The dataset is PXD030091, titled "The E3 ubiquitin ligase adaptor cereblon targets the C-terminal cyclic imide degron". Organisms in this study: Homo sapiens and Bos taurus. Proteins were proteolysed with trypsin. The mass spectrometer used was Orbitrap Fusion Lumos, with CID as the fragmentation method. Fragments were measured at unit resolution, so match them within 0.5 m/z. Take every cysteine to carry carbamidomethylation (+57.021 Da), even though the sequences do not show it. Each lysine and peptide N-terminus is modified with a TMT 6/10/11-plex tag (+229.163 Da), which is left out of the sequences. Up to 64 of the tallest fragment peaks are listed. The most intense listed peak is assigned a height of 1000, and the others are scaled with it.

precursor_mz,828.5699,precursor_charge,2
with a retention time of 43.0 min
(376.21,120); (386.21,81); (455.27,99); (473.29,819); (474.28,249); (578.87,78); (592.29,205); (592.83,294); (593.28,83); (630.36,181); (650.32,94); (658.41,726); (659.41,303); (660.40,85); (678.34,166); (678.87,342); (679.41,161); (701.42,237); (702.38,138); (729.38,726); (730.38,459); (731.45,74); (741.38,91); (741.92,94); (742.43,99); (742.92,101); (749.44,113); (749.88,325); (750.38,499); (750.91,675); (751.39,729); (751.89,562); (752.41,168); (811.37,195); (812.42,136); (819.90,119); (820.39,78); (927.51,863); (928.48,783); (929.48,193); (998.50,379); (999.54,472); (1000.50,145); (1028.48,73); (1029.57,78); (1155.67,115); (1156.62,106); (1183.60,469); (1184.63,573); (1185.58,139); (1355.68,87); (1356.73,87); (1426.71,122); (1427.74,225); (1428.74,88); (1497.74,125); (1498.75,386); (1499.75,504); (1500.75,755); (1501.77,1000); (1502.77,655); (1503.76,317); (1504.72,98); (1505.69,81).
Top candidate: AKAPKPK (high, 90%)
Modified residues: only the fixed ones | Calculated monoisotopic mass: 1655.1269 Da | Share of listed intensity explained: 33% | Bonds covered: 5 of 6 | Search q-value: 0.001 | Observed mass: 1655.125 Da | Residues whose order the peaks leave open: P4-K5
Explained peaks: y1 = 376.21, y2-H2O = 455.27, y2 = 473.29, y2 isotope = 474.28, b5(2+) = 592.29, a2 = 630.36, b2 = 658.41, b2 isotope = 659.41, y6(2+) = 678.87, a3 = 701.42, b3 = 729.38, precursor-NH3(2+) = 820.39, y4 = 927.51, y5 = 998.50, a5 = 1155.67, b5 = 1183.60, y6 = 1355.68, y6 isotope = 1356.73